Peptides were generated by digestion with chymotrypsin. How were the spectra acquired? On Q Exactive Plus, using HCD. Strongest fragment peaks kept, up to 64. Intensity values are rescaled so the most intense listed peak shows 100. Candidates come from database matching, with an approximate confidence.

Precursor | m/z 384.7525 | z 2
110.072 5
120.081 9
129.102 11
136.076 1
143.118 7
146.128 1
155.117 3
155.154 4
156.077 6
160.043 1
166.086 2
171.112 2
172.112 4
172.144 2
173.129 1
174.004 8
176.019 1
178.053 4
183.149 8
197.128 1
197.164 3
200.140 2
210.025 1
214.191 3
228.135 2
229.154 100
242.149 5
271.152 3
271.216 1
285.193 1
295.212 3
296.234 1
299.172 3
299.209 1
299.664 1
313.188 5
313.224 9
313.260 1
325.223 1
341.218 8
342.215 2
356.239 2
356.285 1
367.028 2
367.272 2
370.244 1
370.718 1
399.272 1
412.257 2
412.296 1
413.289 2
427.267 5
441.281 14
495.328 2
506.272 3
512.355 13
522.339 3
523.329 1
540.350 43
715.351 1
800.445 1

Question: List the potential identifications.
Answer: KAIGAVPL, near certain, 99%

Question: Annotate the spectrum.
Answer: {"143.118": "internal-IG-CO", "171.112": "internal-IG", "172.144": "a2", "197.128": "internal-VP", "200.140": "b2", "228.135": "internal-GAV", "229.154": "y2", "242.149": "internal-AIG", "295.212": "b3-H2O", "313.188": "internal-AIGA", "313.224": "b3", "341.218": "internal-IGAV", "370.244": "b4", "413.289": "a5", "441.281": "b5", "512.355": "a6", "522.339": "b6-H2O", "523.329": "b6-NH3", "540.350": "b6"}

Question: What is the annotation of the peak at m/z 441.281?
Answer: The annotation at m/z 441.281 is b5, which stands for the first 5 residues (KAIGA), charge 1+.

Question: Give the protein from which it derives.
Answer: Cathepsin D (CTSD, P07339), residues 313 to 320.